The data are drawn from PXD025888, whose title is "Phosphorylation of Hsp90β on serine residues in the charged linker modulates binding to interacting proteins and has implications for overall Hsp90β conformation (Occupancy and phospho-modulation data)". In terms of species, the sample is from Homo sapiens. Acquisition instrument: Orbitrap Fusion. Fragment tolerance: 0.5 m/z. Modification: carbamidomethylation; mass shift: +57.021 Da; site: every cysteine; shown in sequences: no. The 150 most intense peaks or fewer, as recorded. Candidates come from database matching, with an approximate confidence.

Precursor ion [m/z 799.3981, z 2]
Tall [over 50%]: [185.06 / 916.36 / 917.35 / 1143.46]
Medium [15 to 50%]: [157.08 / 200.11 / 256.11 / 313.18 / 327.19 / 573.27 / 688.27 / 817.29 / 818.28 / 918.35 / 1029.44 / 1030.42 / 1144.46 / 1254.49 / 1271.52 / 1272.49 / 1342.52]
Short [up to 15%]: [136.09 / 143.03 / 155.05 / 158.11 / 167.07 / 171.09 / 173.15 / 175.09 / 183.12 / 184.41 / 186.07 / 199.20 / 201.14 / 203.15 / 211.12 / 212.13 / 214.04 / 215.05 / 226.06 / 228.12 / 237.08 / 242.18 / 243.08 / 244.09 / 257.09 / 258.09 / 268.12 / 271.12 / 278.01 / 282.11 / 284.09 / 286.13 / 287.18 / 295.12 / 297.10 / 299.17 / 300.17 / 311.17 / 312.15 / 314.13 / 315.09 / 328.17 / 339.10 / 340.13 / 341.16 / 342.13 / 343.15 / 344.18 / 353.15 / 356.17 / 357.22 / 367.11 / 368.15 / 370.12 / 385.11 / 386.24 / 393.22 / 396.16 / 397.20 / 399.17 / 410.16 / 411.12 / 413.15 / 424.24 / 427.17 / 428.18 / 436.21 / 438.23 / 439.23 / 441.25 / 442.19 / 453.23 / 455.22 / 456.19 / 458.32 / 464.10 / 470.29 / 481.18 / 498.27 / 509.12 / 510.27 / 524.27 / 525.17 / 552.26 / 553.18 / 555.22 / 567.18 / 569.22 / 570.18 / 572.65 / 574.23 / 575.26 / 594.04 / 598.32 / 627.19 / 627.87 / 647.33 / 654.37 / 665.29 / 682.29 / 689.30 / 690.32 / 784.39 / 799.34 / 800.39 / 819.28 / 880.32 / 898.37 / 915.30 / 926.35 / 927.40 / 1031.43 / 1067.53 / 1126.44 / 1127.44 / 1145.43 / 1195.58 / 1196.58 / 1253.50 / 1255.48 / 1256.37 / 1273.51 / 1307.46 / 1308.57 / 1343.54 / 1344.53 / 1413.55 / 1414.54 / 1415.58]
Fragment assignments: y2 +QR(+10.01) (313.18) | y3 +E (442.19) | y4 +M (573.27) | y5 +D (688.27) | y6 +E (817.29) | y7 +V (916.36) | y8 +I (1029.44) | y9 +N (1143.46) | y10 +Q (1271.52) | y11 +A (1342.52) | b3 +ALA (256.11) | b4 +A (327.19) | b5 +Q (455.22) | b6 +N (569.22) | b7 +I (682.29) | y2-H2O (295.12) | y4-H2O (555.22) | y7-H2O (898.37) | y9-NH3 (1126.44) | y10-H2O (1253.50) | y10-NH3 (1254.49) | b5-NH3 (438.23) | b6-NH3 (552.26) | b7-NH3 (665.29) | a2 (157.08) | a3 (228.12) | a4 (299.17) | a5 (427.17) | a7 (654.37) | y1 or b2 (185.06) | y12 or b13 (1413.55) | b6-NH3+i (553.18) | b6+i (570.18) | y4+i (574.23) | y5+i (689.30) | y6+i (818.28) | y7+i (917.35) | y8+i (1030.42) | y9-NH3+i (1127.44) | y9+i (1144.46) | y10-NH3+i (1255.48) | y10+i (1272.49) | y11+i (1343.54)
Peptide: ALAAQNIVEDMEQR(+10.01)
Confidence in the match: 99%
Lower-ranked matches: n/a
Chemical formula: C59[13C]6H110N16[15N]4O24S | Theoretical neutral mass: 1596.7805 Da | Mass error: +0.7 ppm | Matched intensity: 59% | Bonds covered: 10 of 13 | Protein: UDP-N-acetylhexosamine pyrophosphorylase (UAP1, Q16222)